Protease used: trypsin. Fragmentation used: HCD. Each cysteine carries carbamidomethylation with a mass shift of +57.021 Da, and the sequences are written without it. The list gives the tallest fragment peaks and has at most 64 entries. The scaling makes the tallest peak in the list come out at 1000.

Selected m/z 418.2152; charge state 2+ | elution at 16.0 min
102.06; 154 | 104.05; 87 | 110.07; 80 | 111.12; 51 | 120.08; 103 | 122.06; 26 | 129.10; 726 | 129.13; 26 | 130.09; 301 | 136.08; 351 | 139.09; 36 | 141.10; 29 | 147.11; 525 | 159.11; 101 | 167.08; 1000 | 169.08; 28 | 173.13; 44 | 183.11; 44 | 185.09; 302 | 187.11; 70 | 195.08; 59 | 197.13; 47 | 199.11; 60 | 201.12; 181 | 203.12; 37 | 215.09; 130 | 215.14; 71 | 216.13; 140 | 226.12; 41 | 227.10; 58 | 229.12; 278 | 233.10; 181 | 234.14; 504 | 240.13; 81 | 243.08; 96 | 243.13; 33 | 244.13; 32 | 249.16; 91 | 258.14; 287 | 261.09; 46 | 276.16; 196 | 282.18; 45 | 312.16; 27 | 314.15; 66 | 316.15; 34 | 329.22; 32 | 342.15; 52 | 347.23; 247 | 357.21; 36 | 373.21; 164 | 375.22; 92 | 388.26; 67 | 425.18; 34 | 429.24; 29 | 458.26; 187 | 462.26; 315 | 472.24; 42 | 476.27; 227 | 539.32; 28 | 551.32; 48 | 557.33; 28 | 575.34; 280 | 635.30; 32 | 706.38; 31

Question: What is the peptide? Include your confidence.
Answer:
- EMVELSK: 90%
- EMLSVEK: 10%

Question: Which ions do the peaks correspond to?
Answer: y1 147.11; y2 234.14; y3 347.23; y4 476.27; y5 575.34; y6 706.38; b2 261.09; y1-18 129.10; y1-17 130.09; y2-18 216.13; y3-18 329.22; y4-18 458.26; y5-18 557.33; b2-18 243.08; b3-18 342.15; a1 102.06; a2 233.10; internal VELS 429.24; M immonium 104.05